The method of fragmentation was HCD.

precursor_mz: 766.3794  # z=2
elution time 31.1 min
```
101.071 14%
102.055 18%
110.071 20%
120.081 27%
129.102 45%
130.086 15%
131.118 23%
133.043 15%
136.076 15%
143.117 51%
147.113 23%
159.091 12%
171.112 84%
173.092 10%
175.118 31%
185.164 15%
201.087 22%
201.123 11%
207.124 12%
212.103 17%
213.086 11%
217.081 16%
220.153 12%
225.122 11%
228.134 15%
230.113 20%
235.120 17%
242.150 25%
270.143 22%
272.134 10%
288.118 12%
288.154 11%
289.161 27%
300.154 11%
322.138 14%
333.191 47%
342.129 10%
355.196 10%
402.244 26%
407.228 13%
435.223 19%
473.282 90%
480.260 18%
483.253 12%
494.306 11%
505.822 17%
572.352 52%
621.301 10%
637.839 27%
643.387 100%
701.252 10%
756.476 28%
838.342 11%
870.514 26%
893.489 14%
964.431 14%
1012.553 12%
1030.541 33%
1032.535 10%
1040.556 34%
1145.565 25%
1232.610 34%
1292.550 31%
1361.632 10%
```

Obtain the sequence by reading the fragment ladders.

Precursor neutral mass is 1530.744 Da (m/z 766.3794, charge state 2+).

y series, C-terminal residue first, counted from water plus a proton (19.018):
y1 175.118: +156.100 = R
y2 289.161: +114.043 = N
y3 402.244: +113.083 = L/I
y4 473.282: +71.038 = A
y5 572.352: +99.070 = V
y6 643.387: +71.035 = A
y7 756.476: +113.089 = L/I
y8 870.514: +114.038 = N
y9 1030.541: +160.027 = C(+57.02)
y10 1145.565: +115.024 = D
y11 1232.610: +87.045 = S
From the last y ion to the intact peptide (MH+): 299.14 = residues not identified by this step

b ions in order from the N-terminus, measured from a proton (1.007):
b2 171.112: +170.105 = perhaps A + V, or G + L/I (order unknown)
b3 300.154: +129.042 = E

The steps fix (170.105 Da)ESDC[Carbamidomethyl]NLAVALNR, where a mass stands for residues that they leave open. Leu and Ile weigh the same, so both are written L.

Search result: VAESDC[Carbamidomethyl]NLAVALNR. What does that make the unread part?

170.105 Da is VA, whose residues add up to 170.106.
The whole peptide comes to 1530.746 Da, against 1530.744 measured.

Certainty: 99%
Assigned peaks:
ion	m/z
immonium E	102.055
immonium C(cam)	133.043
a2	143.117
b2	171.112
AE-28 internal	173.092
y1	175.118
AE internal	201.087
ES internal	217.081
NL internal	228.134
AVA internal	242.150
y2-17	272.134
AES internal	288.118
y2	289.161
b3	300.154
y3	402.244
y4	473.282
y5	572.352
y6	643.387
y7	756.476
y8	870.514
y9	1030.541
y10	1145.565
y11	1232.610
y12	1361.632